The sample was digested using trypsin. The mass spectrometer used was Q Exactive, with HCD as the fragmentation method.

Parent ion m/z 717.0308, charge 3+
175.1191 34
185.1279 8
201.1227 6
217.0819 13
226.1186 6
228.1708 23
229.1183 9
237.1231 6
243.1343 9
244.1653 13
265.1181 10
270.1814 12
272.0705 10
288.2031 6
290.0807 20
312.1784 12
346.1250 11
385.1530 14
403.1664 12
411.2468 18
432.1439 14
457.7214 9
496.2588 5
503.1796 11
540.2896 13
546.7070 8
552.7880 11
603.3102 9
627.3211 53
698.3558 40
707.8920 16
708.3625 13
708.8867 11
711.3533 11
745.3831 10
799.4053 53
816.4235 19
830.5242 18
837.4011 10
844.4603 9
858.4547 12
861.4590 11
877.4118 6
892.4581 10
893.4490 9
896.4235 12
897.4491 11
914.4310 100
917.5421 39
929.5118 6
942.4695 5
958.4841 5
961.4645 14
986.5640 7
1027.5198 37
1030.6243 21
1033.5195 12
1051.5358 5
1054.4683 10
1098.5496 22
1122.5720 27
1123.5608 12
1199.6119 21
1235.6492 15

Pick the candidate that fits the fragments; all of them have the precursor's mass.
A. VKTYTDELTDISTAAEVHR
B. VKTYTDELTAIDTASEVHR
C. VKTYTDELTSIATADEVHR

B; VKTYTDELTAIDTASEVHR. Count the b and y ions that match: 11 for A, 19 for B and 11 for C.

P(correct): 99%
Assigned peaks: 175.1191 [y1], 312.1784 [y2], 411.2468 [y3], 540.2896 [y4], 627.3211 [y5], 698.3558 [y6], 799.4053 [y7], 914.4310 [y8], 457.7214 [y8++], 1027.5198 [y9], 1098.5496 [y10], 1199.6119 [y11], 961.4645 [y17++], 228.1708 [b2], 708.3625 [b6], 837.4011 [b7], 1051.5358 [b9], 1122.5720 [b10], 1235.6492 [b11], 896.4235 [y8-H2O], 1033.5195 [b9-H2O], 552.7880 [b10-H2O++], 711.3533 [prec-NH3+++], 185.1279 [int AI], 201.1227 [int ID-CO], 217.0819 [int TD], 229.1183 [int ID], 237.1231 [int TY-CO], 243.1343 [int EL], 265.1181 [int TY], 346.1250 [int TDE]